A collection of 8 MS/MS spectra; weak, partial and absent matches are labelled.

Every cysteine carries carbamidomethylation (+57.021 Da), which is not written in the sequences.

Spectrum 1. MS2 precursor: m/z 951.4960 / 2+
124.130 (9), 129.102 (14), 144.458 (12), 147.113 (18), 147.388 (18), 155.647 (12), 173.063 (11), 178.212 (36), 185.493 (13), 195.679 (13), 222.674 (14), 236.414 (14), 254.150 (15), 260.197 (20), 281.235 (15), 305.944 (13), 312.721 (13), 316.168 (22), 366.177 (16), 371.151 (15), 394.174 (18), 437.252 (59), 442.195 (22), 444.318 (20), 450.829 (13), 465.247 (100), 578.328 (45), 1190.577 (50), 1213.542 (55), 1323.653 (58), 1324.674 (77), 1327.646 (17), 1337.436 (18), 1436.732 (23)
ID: VLDHIGADYDNIMALLK via the M+1 peak [0.90]
Matched intensity: 51%
Protein: Uncharacterized protein LOC113506914 (LOC113506914, A0A7E5WYK3)
Taxon: Trichoplusia ni
Identified fragments: 147.113: y1, 260.197: y2, 444.318: y4, 1323.653: y12, 1436.732: y13, 465.247: b4, 578.328: b5, 1213.542: b11, 129.102: y1-H2O, 437.252: a4, 316.168: internal-IMA, 366.177: internal-LDH

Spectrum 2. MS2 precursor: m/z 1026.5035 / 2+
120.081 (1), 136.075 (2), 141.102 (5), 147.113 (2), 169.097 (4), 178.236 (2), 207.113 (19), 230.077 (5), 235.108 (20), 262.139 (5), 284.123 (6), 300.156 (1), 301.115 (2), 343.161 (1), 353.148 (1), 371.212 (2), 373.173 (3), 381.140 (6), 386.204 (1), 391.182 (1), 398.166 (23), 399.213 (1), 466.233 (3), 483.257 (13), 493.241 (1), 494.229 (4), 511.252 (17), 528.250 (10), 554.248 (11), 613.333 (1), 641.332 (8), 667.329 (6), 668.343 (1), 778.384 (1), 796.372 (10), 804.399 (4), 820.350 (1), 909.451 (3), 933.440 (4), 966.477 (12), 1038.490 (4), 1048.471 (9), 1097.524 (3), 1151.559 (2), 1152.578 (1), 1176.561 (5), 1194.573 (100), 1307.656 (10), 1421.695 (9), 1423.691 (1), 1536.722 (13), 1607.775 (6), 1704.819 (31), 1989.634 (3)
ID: SFIPAN[+0.9840]NIPMGLEIYEDK [0.95]
Precursor error: +0.1 ppm
Matched intensity: 85%
Protein: Protein yellow (LOC113498622, A0A7E5W1J7)
Taxon: Trichoplusia ni
Identified fragments: 147.113: y1, 262.139: y2, 391.182: y3, 554.248: y4, 667.329: y5, 796.372: y6, 909.451: y7, 966.477: y8, 1097.524: y9, 1194.573: y10, 1307.656: y11, 1421.695: y12, 1536.722: y13, 1607.775: y14, 804.399: y14++, 1704.819: y15, 235.108: b2, 373.173: y3-H2O, 1176.561: y10-H2O, 207.113: a2, 141.102: internal-PA-CO, 169.097: internal-PA, 230.077: internal-N[+0.9840]N, 284.123: internal-PAN[+0.9840], 300.156: internal-GLE, 301.115: internal-AN[+0.9840]N, 343.161: internal-N[+0.9840]NI, 398.166: internal-PAN[+0.9840]N, 511.252: internal-PAN[+0.9840]NI, 528.250: internal-PMGLE, 641.332: internal-PMGLEI, 120.081: imm(F), 136.075: imm(Y)

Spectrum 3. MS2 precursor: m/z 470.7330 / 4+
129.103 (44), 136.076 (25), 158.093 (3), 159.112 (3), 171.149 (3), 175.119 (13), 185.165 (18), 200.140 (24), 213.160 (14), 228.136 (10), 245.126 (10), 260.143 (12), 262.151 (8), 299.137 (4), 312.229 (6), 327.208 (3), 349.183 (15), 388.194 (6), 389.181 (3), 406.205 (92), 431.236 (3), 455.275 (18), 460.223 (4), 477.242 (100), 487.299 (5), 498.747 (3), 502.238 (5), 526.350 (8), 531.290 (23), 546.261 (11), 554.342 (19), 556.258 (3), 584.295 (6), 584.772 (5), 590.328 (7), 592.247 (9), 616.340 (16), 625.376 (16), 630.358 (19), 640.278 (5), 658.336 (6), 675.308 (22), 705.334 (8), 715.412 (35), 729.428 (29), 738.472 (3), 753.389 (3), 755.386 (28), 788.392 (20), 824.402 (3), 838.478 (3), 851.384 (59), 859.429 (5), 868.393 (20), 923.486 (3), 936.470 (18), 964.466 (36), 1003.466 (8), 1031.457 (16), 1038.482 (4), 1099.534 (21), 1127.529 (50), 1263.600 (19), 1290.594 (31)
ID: MKPNQN[+0.9840]HIYYIAGSSR [0.70]; or MKPN[+0.9840]QNHIYYIAGSSR [0.20]; or MKPNQ[+0.9840]NHIYYIAGSSR [0.05]
The doubt is over which residue is modified.
Identified fragments (first sequence): 175.119: y1, 262.151: y2, 349.183: y3, 406.205: y4, 477.242: y5, 590.328: y6, 753.389: y7, 260.143: b2, 851.384: b7, 964.466: b8, 1127.529: b9, 1290.594: b10, 158.093: y1-NH3, 245.126: y2-NH3, 388.194: y4-H2O, 389.181: y4-NH3, 936.470: a8, 1099.534: a9, 592.247: internal-PNQN[+0.9840]H, 705.334: internal-PNQN[+0.9840]HI, 136.076: imm(Y)

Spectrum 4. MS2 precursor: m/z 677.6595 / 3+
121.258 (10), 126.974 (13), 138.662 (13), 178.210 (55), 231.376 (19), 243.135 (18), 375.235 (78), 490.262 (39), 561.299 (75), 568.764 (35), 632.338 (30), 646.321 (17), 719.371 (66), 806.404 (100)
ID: LTIEHDNTETASSAAN[+0.9840]SLR [0.90]
Precursor error: +0.7 ppm
Matched intensity: 78%
Protein: Disks large 1 tumor suppressor protein isoform X1 (LOC113497791, A0A7E5VYW9)
Taxon: Trichoplusia ni
Identified fragments: 375.235: y3, 490.262: y4, 561.299: y5, 632.338: y6, 719.371: y7, 806.404: y8, 568.764: b10-H2O++, 243.135: internal-IE

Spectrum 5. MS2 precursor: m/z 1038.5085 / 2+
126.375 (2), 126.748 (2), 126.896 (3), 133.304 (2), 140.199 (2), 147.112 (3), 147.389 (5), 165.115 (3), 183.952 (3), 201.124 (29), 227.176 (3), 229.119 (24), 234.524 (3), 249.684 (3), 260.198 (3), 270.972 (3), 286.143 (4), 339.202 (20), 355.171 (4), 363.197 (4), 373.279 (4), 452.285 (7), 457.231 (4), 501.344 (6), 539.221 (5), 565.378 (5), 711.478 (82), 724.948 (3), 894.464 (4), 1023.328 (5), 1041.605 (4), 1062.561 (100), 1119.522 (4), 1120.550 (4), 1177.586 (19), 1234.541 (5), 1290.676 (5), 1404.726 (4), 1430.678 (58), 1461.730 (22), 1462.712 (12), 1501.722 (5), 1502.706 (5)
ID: DILDAM[+15.9949]DEDCGIPLQLLK via the M+1 peak [0.90]
Matched intensity: 37%
Protein: Probable glycerol kinase (LOC113500107, A0A7E5W8T6)
Taxon: Trichoplusia ni
Identified fragments: 147.112: y1, 260.198: y2, 373.279: y3, 501.344: y4, 711.478: y6, 1041.605: y9, 229.119: b2, 457.231: b4, 201.124: a2, 339.202: internal-PLQ, 452.285: internal-IPLQ

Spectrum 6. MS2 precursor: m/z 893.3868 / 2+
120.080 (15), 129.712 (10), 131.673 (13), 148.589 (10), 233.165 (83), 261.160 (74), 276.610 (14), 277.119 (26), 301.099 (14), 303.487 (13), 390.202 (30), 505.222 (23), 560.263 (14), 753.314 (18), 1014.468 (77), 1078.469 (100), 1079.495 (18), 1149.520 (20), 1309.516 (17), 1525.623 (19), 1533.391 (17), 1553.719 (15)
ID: IFESCAPDLM[+15.9949]TNN[+0.9840]EK [0.55]; or IFESCAPDLM[+15.9949]TN[+0.9840]NEK [0.35]
The doubt is over which residue is modified.
Protein: Aminoacyl tRNA synthase complex-interacting multifunctional protein 1 (LOC113497977, A0A7E5VZ77)
Taxon: Trichoplusia ni
Identified fragments (first sequence): 505.222: y4, 753.314: y6, 1078.469: y9, 1149.520: y10, 1309.516: y11, 1525.623: y13, 261.160: b2, 390.202: b3, 1014.468: y9-CH4SO, 233.165: a2, 277.119: internal-FE, 120.080: imm(F)

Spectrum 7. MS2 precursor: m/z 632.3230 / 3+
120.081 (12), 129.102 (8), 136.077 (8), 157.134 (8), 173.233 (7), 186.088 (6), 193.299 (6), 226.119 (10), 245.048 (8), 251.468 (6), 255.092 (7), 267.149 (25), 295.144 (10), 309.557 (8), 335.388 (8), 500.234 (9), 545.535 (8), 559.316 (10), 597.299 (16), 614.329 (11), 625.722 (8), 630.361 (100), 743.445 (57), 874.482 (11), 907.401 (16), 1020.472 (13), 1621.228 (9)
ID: FFEPQSGNIMIAGQNIK via the M+1 peak [0.90]
Matched intensity: 75%
Protein: Iron-sulfur clusters transporter ABCB7, mitochondrial (LOC113502724, A0A7E5WHH6)
Taxon: Trichoplusia ni
Identified fragments: 559.316: y5, 630.361: y6, 743.445: y7, 874.482: y8, 295.144: b2, 907.401: b8, 1020.472: b9, 129.102: y1-H2O, 614.329: y12-H2O++, 267.149: a2, 186.088: internal-GQ, 226.119: internal-PQ, 597.299: internal-PQSGNI, 120.081: imm(F)

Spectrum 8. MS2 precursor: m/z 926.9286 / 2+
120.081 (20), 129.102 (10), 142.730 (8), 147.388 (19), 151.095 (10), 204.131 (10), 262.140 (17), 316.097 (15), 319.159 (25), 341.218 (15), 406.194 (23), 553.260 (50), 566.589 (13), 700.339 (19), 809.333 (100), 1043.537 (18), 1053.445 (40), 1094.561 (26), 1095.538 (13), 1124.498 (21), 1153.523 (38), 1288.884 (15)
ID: MGGYREDPFVFFSGDK via the M+1 peak [0.90]
Matched intensity: 61%
Protein: tRNA (cytosine(34)-C(5))-methyltransferase (LOC113494141, A0A7E5VIP3)
Taxon: Trichoplusia ni
Identified fragments: 262.140: y2, 319.159: y3, 406.194: y4, 553.260: y5, 700.339: y6, 1043.537: y9, 809.333: b7, 1053.445: b9, 129.102: y1-H2O, 120.081: imm(F)

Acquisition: The study covers Spodoptera frugiperda and Trichoplusia ni. Digestion enzyme: trypsin. Fragments with a clear isotope pattern were recalculated as singly charged ions.